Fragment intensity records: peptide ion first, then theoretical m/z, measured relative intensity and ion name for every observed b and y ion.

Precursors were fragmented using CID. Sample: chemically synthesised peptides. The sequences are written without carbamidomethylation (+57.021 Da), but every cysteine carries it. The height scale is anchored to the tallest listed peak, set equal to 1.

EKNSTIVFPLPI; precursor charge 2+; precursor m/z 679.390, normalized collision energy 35
229.155 0.38 [y2]
342.239 0.03 [y3]
439.292 0.22 [y4]
459.220 0.02 [b4]
460.248 0.03 [b8^2]
508.774 0.03 [b9^2]
560.267 0.08 [b5]
565.316 0.11 [b10^2]
586.360 1.00 [y5]
613.843 0.48 [b11^2]
614.869 0.07 [y11^2]
772.420 0.62 [b7]
798.512 0.07 [y7]
899.560 0.04 [y8]
919.488 0.36 [b8]
986.592 0.02 [y9]
1016.541 0.02 [b9]
1100.635 0.02 [y10]
1129.625 0.72 [b10]

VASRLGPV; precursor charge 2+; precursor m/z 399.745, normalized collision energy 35
171.113 0.27 [b2]
215.139 0.18 [y2]
272.160 0.07 [y3]
341.206 0.10 [b7^2]
350.211 0.04 [y7^2]
385.245 0.06 [y4]
414.246 0.09 [b4]
527.330 0.09 [b5]
541.346 0.03 [y5]
584.352 0.21 [b6]
628.378 1.00 [y6]
681.404 0.03 [b7]
699.415 0.18 [y7]

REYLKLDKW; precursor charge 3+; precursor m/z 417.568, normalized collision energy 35
143.579 0.01 [b2^2]
205.097 0.19 [y1]
281.653 0.08 [b4^2]
286.151 0.08 [b2]
333.192 0.09 [y2]
345.203 0.09 [y5^2]
345.700 0.07 [b5^2]
402.242 0.31 [b6^2]
448.219 0.15 [y3]
449.214 0.23 [b3]
459.756 0.19 [b7^2]
483.276 0.10 [y7^2]
523.803 1.00 [b8^2]
547.798 0.01 [y8^2]
561.303 0.42 [y4]
562.298 0.65 [b4]
689.398 0.09 [y5]
690.393 0.15 [b5]
803.477 0.04 [b6]
918.504 0.07 [b7]

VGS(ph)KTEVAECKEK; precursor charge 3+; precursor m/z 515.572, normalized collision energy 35
157.097 0.06 [b2]
226.599 0.06 [b4^2]
276.155 0.13 [y2]
324.096 0.06 [b3]
347.165 0.16 [y5^2]
382.684 0.48 [y6^2]
391.178 0.10 [b7^2]
404.250 0.13 [y3]
426.697 0.06 [b8^2]
452.190 0.10 [b4]
491.218 0.06 [b9^2]
496.740 0.35 [y8^2]
547.263 0.61 [y9^2]
553.238 0.03 [b5]
564.281 0.90 [y4]
611.311 0.45 [y10^2]
635.281 0.10 [b11^2]
682.281 0.29 [b6]
693.324 1.00 [y5]
694.810 0.45 [y11^2]
699.802 0.19 [b12^2]
723.321 0.48 [y12^2]
764.361 1.00 [y6]
781.349 0.16 [b7]
852.386 0.06 [b8]
863.429 0.10 [y7]
981.429 0.06 [b9]
1093.519 0.03 [y9]

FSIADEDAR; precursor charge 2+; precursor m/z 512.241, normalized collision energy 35
175.119 0.02 [y1]
235.108 0.22 [b2]
246.156 0.21 [y2]
303.130 0.02 [y5^2]
348.192 0.09 [b3]
361.183 0.07 [y3]
395.190 0.33 [y7^2]
419.229 0.18 [b4]
438.707 0.03 [y8^2]
490.226 0.16 [y4]
534.256 0.07 [b5]
605.253 0.59 [y5]
663.298 0.02 [b6]
676.290 1.00 [y6]
778.325 0.21 [b7]
789.374 0.64 [y7]
876.406 0.10 [y8]

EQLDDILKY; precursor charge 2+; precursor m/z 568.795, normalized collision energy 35
182.081 0.42 [y1]
258.108 0.08 [b2]
310.176 1.00 [y2]
326.189 0.03 [y5^2]
371.193 0.03 [b3]
423.260 0.49 [y3]
440.245 0.08 [y7^2]
478.258 0.11 [b8^2]
536.344 0.19 [y4]
601.246 0.03 [b5]
651.371 0.24 [y5]
714.330 0.05 [b6]
766.398 0.46 [y6]
827.415 0.27 [b7]
879.482 0.35 [y7]
955.509 0.15 [b8]

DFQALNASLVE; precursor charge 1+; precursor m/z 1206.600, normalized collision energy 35
575.282 0.01 [b5]
632.325 0.03 [y6]
689.325 0.02 [b6]
745.409 0.02 [y7]
760.362 0.12 [b7]
816.446 0.01 [y8]
847.394 0.05 [b8]
944.505 0.04 [y9]
960.479 0.27 [b9]
1059.547 1.00 [b10]

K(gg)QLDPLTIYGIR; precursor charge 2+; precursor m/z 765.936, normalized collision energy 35
288.203 0.02 [y2]
345.224 0.13 [y3]
371.204 0.14 [b2]
405.229 0.01 [b6^2]
418.255 0.02 [y7^2]
455.753 0.03 [b7^2]
466.782 0.02 [y8^2]
484.288 0.23 [b3]
508.288 0.23 [y4]
524.295 0.02 [y9^2]
593.827 0.03 [b9^2]
599.315 0.46 [b4]
621.372 0.15 [y5]
622.338 0.06 [b10^2]
644.867 0.05 [y11^2]
696.367 0.05 [b5]
722.420 0.22 [y6]
809.452 0.07 [b6]
835.504 0.02 [y7]
910.499 0.09 [b7]
932.556 1.00 [y8]
1023.583 0.13 [b8]
1047.583 0.44 [y9]
1160.667 0.56 [y10]
1186.647 0.07 [b9]
1243.668 0.02 [b10]
1288.726 0.05 [y11]
1356.752 0.07 [b11]

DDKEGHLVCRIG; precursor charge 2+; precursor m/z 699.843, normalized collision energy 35
341.643 0.03 [b6^2]
345.224 0.04 [y3]
359.156 0.03 [b3]
398.185 0.04 [b7^2]
427.737 0.02 [y7^2]
447.719 0.01 [b8^2]
456.248 0.05 [y8^2]
488.199 0.11 [b4]
505.255 0.24 [y4]
520.769 0.06 [y9^2]
527.735 0.06 [b9^2]
545.220 0.05 [b5]
584.816 1.00 [y10^2]
604.324 0.31 [y5]
605.785 0.22 [b10^2]
642.330 0.51 [y11^2]
662.327 0.35 [b11^2]
682.279 0.72 [b6]
717.408 0.24 [y6]
795.363 0.15 [b7]
854.466 0.14 [y7]
894.432 0.13 [b8]
911.488 0.38 [y8]
1040.531 0.17 [y9]
1054.462 0.03 [b9]

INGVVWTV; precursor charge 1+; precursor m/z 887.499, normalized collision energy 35
285.156 0.01 [b3]
384.224 0.08 [b4]
405.213 0.13 [y3]
483.293 0.44 [b5]
504.282 0.14 [y4]
603.350 0.02 [y5]
660.372 0.08 [y6]
669.372 1.00 [b6]
770.420 0.66 [b7]
774.414 0.03 [y7]